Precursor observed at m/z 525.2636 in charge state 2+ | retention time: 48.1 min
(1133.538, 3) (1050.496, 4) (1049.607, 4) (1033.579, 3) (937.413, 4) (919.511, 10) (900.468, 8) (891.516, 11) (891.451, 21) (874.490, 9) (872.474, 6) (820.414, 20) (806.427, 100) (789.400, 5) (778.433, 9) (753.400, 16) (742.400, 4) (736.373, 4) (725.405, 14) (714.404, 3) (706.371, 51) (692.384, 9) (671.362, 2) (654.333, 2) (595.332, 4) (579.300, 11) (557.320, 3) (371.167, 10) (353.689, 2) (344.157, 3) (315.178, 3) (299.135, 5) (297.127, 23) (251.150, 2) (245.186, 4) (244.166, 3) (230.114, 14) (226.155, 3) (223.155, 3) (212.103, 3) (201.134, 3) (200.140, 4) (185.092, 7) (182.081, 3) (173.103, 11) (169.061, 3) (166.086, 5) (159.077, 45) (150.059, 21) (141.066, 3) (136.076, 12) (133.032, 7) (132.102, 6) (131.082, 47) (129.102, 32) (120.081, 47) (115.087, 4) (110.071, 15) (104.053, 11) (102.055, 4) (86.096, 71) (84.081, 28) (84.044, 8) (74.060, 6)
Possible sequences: {"SAANPRGVFM": "secure, 99%"}
Molecular formula: C45H72N14O13S
Error: +0.2 ppm
Bonds covered: 6 of 9
Protein's organism: Homo sapiens
Peak annotations: M immonium (104.053), F immonium (120.081), a2 (131.082), b2-H2O (141.066), y1 (150.059), b2 (159.077), b3-H2O (212.103), b3 (230.114), y2 (297.127), b4 (344.157), y6^2 (353.689), internal-PRGVF (557.320), b6-H2O (579.300), b7 (654.333), y6 (706.371), a8 (725.405), b8-NH3 (736.373), b8 (753.400), y7 (820.414), a9 (872.474), y8 (891.451), b9 (900.468)

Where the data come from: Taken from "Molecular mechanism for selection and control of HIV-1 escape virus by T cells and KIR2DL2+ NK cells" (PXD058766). The study's record names Homo sapiens and Human immunodeficiency virus 1. Experimental condition: strain: CD4.221-C*12:02; material: B lymphoblastoid cells; treatment: HIV-1 NL4-3 PolV472A infection; genotype: virus Pol V472A mutant; time: 3 days post infection; extract: HLA class I peptides (W6/32 immunoprecipitation); fraction: even fraction pool. Enzyme: none (no digestion step). Acquisition was done on Q Exactive HF.